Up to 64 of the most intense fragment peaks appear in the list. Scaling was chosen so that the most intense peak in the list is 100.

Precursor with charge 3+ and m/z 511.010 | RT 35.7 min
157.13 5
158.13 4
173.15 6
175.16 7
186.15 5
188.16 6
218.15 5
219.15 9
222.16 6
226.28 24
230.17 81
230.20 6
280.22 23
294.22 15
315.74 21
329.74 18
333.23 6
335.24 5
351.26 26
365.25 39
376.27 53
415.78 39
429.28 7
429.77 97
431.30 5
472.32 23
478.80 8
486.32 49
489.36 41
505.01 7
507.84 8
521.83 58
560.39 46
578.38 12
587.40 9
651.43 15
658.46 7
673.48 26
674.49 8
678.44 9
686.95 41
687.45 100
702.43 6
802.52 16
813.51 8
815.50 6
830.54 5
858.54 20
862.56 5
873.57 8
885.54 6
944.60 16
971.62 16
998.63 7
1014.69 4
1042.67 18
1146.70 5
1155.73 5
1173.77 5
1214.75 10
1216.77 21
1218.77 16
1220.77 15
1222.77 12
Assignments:
- cleaved tag, 230.17
- b1^2+, 294.22
- b2^2+, 329.74
- b3^2+, 365.25
- y1, 376.27
- b4^2+, 429.77
- b5^2+, 486.32
- y2, 489.36
- parent-18^3+, 505.01
- b6^2+, 521.83
- y3, 560.39
- b7^2+, 578.38
- b2, 658.46
- y4, 673.48
- y5, 802.52
- b4, 858.54
- y6, 873.57
- y7, 944.60
- b5, 971.62
- b6, 1042.67
- b7, 1155.73
Top candidate: (tmt)-K(tmt)AAELALK(tmt), 99%
Elemental formula: C62[13C]12H130N13[15N]3O17 | Monoisotopic mass: 1530.0113 Da | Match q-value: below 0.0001 | Species: Homo sapiens | Observed mass: 1530.008 Da | Residues the ladder does not order: none

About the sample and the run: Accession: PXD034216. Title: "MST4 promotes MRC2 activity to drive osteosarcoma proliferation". The specimen is from Homo sapiens. Conditions of this sample: strain: SaOS-2; material: osteosarcoma cells; tmt mix: MST4 overexpression and empty vector control, three replicates each. Protein digestion was performed with trypsin. The instrument was Orbitrap Fusion, and the fragmentation method was HCD.